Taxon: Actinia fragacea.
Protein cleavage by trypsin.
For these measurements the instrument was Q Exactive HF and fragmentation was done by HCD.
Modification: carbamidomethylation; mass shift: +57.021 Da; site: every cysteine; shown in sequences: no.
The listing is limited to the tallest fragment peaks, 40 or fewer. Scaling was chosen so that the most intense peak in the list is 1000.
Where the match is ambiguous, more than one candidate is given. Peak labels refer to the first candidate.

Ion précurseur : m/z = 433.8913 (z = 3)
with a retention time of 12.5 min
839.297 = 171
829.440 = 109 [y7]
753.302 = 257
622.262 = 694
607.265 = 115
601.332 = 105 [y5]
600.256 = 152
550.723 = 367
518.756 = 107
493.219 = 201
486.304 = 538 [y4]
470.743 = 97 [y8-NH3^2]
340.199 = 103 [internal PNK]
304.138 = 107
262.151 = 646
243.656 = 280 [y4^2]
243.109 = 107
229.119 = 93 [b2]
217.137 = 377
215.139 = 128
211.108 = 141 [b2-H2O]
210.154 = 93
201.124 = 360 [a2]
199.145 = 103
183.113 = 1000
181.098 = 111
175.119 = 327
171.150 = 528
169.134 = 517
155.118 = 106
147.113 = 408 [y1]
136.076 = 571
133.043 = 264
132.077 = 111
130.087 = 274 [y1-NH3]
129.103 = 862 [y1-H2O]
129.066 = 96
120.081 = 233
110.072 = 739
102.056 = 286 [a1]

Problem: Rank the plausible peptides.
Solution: EVNQDLDPNKK
Estimated probability: 0.99

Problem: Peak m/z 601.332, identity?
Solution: Ion: y5. m/z: 601.332. Corresponds to the last 5 residues (DPNKK), charge 1+.